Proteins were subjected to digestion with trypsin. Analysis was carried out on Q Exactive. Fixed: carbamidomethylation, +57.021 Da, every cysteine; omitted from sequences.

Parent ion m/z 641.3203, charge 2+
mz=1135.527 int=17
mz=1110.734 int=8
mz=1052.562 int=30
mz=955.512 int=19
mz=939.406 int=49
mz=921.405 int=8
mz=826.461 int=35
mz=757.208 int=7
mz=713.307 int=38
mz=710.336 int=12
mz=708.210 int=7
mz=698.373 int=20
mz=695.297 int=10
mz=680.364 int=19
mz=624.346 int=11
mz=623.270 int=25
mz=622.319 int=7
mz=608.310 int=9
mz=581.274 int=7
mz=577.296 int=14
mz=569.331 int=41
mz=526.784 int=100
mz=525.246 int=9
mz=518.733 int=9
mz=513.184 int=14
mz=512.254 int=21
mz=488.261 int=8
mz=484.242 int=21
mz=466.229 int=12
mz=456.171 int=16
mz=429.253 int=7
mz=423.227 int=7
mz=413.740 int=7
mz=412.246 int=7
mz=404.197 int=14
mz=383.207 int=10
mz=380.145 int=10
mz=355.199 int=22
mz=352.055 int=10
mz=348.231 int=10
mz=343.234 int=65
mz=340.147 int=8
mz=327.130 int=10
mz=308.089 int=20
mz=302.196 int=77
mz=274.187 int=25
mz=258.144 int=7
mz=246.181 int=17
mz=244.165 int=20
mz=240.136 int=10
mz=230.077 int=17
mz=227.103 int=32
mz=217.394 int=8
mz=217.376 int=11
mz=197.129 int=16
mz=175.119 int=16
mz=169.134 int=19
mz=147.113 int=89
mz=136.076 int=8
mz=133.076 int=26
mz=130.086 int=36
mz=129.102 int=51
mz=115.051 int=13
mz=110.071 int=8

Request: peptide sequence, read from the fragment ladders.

The uncharged mass of the precursor at m/z 641.3203 (2+) is 1280.626 Da.

In the y series, reading runs from the C-terminus and begins at water plus a proton (19.018):
y1 147.113: +128.095 = K
y2 246.181: +99.068 = V
y3 343.234: +97.053 = P
y5 569.331: +226.097 = a gap (could be E + P, in either order)
y6 698.373: +129.042 = E
y7 826.461: +128.088 = K
y8 955.512: +129.051 = E
y9 1052.562: +97.050 = P
MH+ exceeds the last y ion by 229.07, corresponding to a gap (could be D + N, in either order)

The b series is read from the N-terminus and starts from a proton (1.007):
b ion 115.051: +114.044 = tentatively N, or G + G
b ion 230.077: +115.026 = D
b ion 327.130: +97.053 = P
b ion 456.171: +129.041 = E
b ion 713.307: +257.136 = a gap (could be A + W, or E + K, or R + T, in either order)
b ion 939.406: +226.099 = a gap (could be E + P, in either order)
b ion 1135.527: +196.121 = a gap (could be P + V, in either order)
MH+ - H2O - last b ion: 128.10 = K

Putting the steps together: <114.044>DPEKE<226.099>PVK. This is not a full sequence.

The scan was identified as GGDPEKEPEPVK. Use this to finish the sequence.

114.044: GG, 114.043 by calculation
226.099: PE, 226.095 by calculation
Whole peptide: calculated 1280.625 Da, measured 1280.626.

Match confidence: 0.99
Assigned peaks: 147.113 [y1 +K], 246.181 [y2 +V], 343.234 [y3 +P], 569.331 [y5 +PE], 698.373 [y6 +E], 826.461 [y7 +K], 413.740 [y7++], 955.512 [y8 +E], 1052.562 [y9 +P], 526.784 [y9++], 115.051 [b2 +GG], 230.077 [b3 +D], 327.130 [b4 +P], 456.171 [b5 +E], 713.307 [b7 +KE], 939.406 [b9 +PE], 518.733 [b10++ +P], 1135.527 [b11 +V], 129.102 [y1-H2O], 130.086 [y1-NH3], 680.364 [y6-H2O], 695.297 [b7-H2O], 169.134 [PV-CO internal], 197.129 [PV internal], 227.103 [PE internal], 240.136 [EK-H2O internal], 258.144 [EK internal], 355.199 [PEK internal], 423.227 [PEPV internal], 484.242 [PEKE internal], 710.336 [PEKEPE internal]